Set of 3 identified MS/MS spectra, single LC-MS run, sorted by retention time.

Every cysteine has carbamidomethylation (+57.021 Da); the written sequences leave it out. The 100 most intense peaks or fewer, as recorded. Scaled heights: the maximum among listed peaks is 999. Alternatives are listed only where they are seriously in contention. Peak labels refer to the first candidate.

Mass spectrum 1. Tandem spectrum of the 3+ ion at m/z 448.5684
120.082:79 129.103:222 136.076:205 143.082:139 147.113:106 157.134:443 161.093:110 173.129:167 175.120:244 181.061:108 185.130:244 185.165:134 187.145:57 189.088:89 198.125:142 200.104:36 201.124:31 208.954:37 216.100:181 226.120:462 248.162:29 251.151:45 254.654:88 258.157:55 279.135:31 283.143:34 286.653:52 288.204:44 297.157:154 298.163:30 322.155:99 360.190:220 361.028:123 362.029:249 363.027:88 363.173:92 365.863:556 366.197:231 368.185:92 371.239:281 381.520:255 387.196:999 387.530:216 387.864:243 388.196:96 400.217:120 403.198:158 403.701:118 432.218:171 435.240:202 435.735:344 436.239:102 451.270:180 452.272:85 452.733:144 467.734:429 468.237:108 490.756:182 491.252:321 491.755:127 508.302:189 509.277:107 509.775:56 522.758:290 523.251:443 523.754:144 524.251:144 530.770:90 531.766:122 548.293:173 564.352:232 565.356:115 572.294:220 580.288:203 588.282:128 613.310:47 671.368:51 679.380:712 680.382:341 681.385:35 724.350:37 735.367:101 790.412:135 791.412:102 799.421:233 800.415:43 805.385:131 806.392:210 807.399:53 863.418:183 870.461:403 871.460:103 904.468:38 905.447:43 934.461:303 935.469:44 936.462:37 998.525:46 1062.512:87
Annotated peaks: 175.120 y(1), 322.155 y(2), 435.240 y(3), 572.294 y(4), 286.653 y(4)^2, 735.367 y(5), 368.185 y(5)^2, 806.392 y(6), 863.418 y(7), 432.218 y(7)^2, 934.461 y(8), 467.734 y(8)^2, 1062.512 y(9), 531.766 y(9)^2, 580.288 y(10)^2, 387.196 y(10)^3, 185.130 b(2), 258.157 y(2)-CH4SO, 371.239 y(3)-CH4SO, 508.302 y(4)-CH4SO, 254.654 y(4)-CH4SO^2, 671.368 y(5)-CH4SO, 799.421 y(7)-CH4SO, 400.217 y(7)-CH4SO^2, 870.461 y(8)-CH4SO, 435.735 y(8)-CH4SO^2, 998.525 y(9)-CH4SO, 523.251 y(9)-NH3^2, 548.293 y(10)-CH4SO^2, 157.134 a(2), 200.104 int(AGA), 297.157 int(APQ), 588.282 int(PQAGAY), 136.076 immonium Y, 298.163 int(APQ) 13C, 387.530 y(10)^3 13C, 387.864 y(10)^3 13C2, 388.196 y(10)^3 13C3, 436.239 y(8)-CH4SO^2 13C, 468.237 y(8)^2 13C, 523.754 y(9)-NH3^2 13C, 524.251 y(9)-NH3^2 13C2, 807.399 y(6) 13C, 871.460 y(8)-CH4SO 13C, 935.469 y(8) 13C
Leading candidate: LAPQAGAYHLM(ox)R
Posterior probability: 99%
Also possible: n/a
Cleavages seen: 10 of 11

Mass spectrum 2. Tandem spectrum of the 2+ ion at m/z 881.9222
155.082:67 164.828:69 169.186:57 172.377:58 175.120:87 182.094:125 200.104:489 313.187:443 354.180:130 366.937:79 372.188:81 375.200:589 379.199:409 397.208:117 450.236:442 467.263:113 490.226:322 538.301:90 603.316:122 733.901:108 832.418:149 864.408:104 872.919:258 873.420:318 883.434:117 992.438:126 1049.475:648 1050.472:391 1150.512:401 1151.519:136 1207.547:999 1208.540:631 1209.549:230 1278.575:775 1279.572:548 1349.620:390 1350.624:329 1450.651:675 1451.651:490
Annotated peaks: 175.120 y(1), 375.200 y(3), 490.226 y(4), 603.316 y(5), 832.418 y(8), 992.438 y(9), 1049.475 y(10), 1150.512 y(11), 1207.547 y(12), 1278.575 y(13), 1349.620 y(14), 1450.651 y(15), 200.104 b(2), 313.187 b(3), 182.094 b(2)-H2O, 397.208 b(4)-NH3, 467.263 b(5)-H2O, 538.301 b(6)-H2O, 872.919 precursor-H2O^2, 873.420 precursor-NH3^2, 1050.472 y(10) 13C, 1151.519 y(11) 13C, 1208.540 y(12) 13C, 1209.549 y(12) 13C2, 1279.572 y(13) 13C, 1350.624 y(14) 13C, 1451.651 y(15) 13C
Leading candidate: QAITAAGTGCSAAIDAER
Posterior probability: 99%
Also possible: n/a
Cleavages seen: 13 of 17

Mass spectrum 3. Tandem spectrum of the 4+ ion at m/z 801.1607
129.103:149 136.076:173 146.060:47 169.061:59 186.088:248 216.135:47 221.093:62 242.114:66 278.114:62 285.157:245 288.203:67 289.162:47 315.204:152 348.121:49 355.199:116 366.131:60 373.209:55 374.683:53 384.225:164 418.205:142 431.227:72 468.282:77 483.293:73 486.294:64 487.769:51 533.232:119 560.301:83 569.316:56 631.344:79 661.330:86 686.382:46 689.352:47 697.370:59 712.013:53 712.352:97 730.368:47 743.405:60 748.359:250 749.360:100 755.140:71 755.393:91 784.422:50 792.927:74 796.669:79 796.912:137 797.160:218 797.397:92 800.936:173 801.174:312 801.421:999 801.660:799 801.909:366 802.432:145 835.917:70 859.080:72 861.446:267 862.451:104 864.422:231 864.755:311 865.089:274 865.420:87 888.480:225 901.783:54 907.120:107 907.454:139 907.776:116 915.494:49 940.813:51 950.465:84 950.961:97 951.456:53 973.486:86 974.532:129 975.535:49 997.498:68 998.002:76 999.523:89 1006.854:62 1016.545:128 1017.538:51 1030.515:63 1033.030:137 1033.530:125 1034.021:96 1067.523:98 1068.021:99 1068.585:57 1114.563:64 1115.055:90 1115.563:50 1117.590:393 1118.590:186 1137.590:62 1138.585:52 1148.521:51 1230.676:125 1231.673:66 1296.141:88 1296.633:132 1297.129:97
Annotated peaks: 289.162 y(3), 418.205 y(4), 533.232 y(5), 661.330 y(6), 748.359 y(7), 374.683 y(7)^2, 861.446 y(8), 431.227 y(8)^2, 974.532 y(9), 487.769 y(9)^2, 1137.590 y(10), 697.370 y(13)^2, 950.465 y(17)^2, 1067.523 y(19)^2, 712.013 y(19)^3, 1296.141 y(24)^2, 864.422 y(24)^3, 907.120 y(25)^3, 186.088 b(2), 285.157 b(3), 384.225 b(4), 483.293 b(5), 997.498 b(19)^2, 1033.030 b(20)^2, 1114.563 b(21)^2, 560.301 y(10)-H2O^2, 169.061 b(2)-NH3, 796.669 precursor-H2O^4, 796.912 precursor-NH3^4, 216.135 int(SK), 136.076 immonium Y, 712.352 y(19)^3 13C, 749.360 y(7) 13C, 797.160 precursor-NH3^4 13C, 862.451 y(8) 13C, 864.755 y(24)^3 13C, 865.089 y(24)^3 13C2, 865.420 y(24)^3 13C3, 907.454 y(25)^3 13C, 950.961 y(17)^2 13C, 951.456 y(17)^2 13C2, 975.535 y(9) 13C, 998.002 b(19)^2 13C, 1033.530 b(20)^2 13C, 1068.021 y(19)^2 13C, 1115.055 b(21)^2 13C, 1115.563 b(21)^2 13C2, 1138.585 y(10) 13C, 1296.633 y(24)^2 13C, 1297.129 y(24)^2 13C2
Leading candidate: GQVVVKPGTTTPHTEFEGQAYILSKDEGGR
Posterior probability: 99%
Also possible: n/a
Cleavages seen: 17 of 29
Apparently also in the isolation window: ATSLLTQSGLASSAPAK/2 at m/z 801.94, with 315.204 y(3), 373.209 b(4), 486.294 b(5), 631.344 y(7), 802.432 b(8), 888.480 y(10), 1016.545 y(11), 1117.590 y(12), 1230.676 y(13)

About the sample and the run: Protease used: trypsin. Note that the data were acquired on Q Exactive with HCD fragmentation.